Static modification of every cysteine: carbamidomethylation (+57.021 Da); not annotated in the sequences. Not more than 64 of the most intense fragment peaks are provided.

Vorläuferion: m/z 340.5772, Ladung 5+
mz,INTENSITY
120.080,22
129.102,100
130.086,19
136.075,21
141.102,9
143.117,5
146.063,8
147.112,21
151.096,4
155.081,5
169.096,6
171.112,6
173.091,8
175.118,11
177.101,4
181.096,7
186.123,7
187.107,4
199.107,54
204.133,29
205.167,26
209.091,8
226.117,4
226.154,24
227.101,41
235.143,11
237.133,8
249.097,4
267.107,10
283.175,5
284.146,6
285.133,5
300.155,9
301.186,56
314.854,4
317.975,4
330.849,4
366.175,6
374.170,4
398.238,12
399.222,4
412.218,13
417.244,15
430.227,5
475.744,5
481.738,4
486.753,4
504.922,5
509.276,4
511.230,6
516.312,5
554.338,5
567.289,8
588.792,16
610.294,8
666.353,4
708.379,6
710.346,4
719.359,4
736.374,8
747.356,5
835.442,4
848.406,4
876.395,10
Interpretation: APEPKPEFHVHEPGK, probability 99%
PTMs: none
Molecular formula: C78H115N21O22
Calculated monoisotopic mass: 1697.8526 Da
Matched intensity: 50%
Organism: Mus musculus
Order taken from the database: A1-P2, E3-K5, P6-E7, F8-H9
Matched peaks:
m/z 147.112: y1
m/z 204.133: y2
m/z 301.186: y3
m/z 151.096: y3(2+)
m/z 430.227: y4
m/z 567.289: y5
m/z 284.146: y5(2+)
m/z 666.353: y6
m/z 475.744: y8(2+)
m/z 588.792: y10(2+)
m/z 169.096: b2
m/z 129.102: y1-H2O
m/z 130.086: y1-NH3
m/z 186.123: y2-H2O
m/z 187.107: y2-NH3
m/z 283.175: y3-H2O
m/z 412.218: y4-H2O
m/z 141.102: a2
m/z 366.175: VHE internal
m/z 374.170: PEF internal
m/z 511.230: PEFH internal
m/z 610.294: PEFHV internal
m/z 736.374: PKPEFH internal
m/z 747.356: PEFHVH internal
m/z 120.080: imm F

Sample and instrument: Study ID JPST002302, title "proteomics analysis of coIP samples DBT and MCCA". Sample from Mus musculus. Recorded for this sample: genotype: wild type; treatment: anti-DBT antibody pull-down. The peptides come from proteins digested with trypsin. Instrument: Q Exactive, HCD.